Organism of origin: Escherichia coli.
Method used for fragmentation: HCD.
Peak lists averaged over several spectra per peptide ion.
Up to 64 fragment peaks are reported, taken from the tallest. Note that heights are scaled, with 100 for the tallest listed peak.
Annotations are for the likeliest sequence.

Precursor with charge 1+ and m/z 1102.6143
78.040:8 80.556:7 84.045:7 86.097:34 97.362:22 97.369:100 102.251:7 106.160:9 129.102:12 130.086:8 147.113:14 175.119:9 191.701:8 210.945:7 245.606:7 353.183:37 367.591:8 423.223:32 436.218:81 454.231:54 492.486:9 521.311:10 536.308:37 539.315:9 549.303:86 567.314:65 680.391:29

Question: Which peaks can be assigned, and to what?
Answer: 147.113 = y1 +K, 423.223 = y3 +FE, 536.308 = y4 +L, 353.183 = b3 +Q[-17.0265]LQ, 454.231 = b4 +T, 567.314 = b5 +I, 680.391 = b6 +L, 129.102 = y1-H2O, 436.218 = b4-H2O, 549.303 = b5-H2O, 84.045 = a1, 539.315 = a5, 86.097 = imm. L/I

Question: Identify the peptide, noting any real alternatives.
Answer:
1) Q[-17.0265]LQTILFEK (prob. 99%)

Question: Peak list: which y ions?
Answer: y1, y3 and y4.

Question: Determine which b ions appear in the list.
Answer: b3, b4, b5 and b6.

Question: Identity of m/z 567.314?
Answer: mz=567.314; ion=b5; description=the first 5 residues (QLQTI), charge 1+

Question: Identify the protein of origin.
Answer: DNA polymerase I (polA, P00582), residues 585 to 593.